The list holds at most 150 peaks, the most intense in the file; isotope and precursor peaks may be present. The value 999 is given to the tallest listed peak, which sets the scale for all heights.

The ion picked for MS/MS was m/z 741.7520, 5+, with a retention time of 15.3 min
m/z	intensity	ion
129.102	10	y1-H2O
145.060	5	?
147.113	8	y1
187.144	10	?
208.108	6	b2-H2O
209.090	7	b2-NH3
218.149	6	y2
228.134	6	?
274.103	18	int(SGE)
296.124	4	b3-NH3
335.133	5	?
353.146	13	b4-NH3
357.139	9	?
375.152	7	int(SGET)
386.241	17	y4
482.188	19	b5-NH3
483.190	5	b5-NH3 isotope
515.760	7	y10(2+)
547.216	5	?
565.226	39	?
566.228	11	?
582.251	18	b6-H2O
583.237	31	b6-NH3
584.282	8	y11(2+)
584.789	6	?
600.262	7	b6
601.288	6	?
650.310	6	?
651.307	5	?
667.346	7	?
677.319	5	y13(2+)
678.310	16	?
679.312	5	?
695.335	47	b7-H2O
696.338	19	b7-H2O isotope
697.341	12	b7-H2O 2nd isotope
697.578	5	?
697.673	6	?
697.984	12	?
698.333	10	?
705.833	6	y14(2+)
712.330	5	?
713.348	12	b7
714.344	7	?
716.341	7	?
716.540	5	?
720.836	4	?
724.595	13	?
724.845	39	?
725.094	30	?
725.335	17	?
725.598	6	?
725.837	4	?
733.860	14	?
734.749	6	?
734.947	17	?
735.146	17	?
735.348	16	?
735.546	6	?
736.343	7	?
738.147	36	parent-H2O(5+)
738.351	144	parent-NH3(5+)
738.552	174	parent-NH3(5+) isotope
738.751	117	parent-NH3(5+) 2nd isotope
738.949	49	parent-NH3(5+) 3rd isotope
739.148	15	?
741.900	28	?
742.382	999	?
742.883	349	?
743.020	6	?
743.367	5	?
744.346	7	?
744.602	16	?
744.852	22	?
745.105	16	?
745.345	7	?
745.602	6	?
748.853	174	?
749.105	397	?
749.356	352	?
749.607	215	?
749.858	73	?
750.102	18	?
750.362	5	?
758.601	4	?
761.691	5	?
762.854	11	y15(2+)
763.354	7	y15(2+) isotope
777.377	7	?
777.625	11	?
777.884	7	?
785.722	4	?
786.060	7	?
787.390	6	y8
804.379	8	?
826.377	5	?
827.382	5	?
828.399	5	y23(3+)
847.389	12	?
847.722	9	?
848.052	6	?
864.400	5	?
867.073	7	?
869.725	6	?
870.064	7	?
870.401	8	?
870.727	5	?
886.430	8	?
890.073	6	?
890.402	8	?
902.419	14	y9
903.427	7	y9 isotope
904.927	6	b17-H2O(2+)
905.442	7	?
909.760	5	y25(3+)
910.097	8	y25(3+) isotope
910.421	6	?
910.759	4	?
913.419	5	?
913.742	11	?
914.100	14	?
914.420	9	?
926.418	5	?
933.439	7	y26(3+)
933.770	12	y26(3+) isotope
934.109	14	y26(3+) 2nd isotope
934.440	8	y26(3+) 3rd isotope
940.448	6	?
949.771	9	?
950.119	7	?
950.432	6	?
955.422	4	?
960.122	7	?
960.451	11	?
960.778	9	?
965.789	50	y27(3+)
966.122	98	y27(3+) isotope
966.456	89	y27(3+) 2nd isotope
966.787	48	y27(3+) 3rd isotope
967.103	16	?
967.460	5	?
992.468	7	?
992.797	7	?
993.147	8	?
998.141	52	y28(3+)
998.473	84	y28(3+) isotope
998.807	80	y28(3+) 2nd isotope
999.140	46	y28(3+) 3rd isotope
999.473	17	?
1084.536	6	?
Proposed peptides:
  QPSGETLPPAEDETRFAPKENGGEHKDENSAPAAK | 99%
Modified residues: none; Chemical formula: C156H242N46O59; Calculated monoisotopic mass: 3703.7350 Da; Mass error: -3.1 ppm; Matched intensity: 30%; Bond coverage: 16 of 34; Source protein: Uncharacterized protein (Amuc_1485, B2UL34); Protein positions: 9-43; Protein's organism: Akkermansia muciniphila

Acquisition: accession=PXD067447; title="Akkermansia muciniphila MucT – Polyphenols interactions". This sample is of Akkermansia muciniphila ATCC BAA-835 origin. Recorded for this sample: strain: MucT (ATCC BAA-835); material: cells; medium: basal medium; treatment: vehicle control; time: 12 h. The peptides result from digestion with trypsin. Instrument and fragmentation method: Orbitrap Exploris 480, HCD.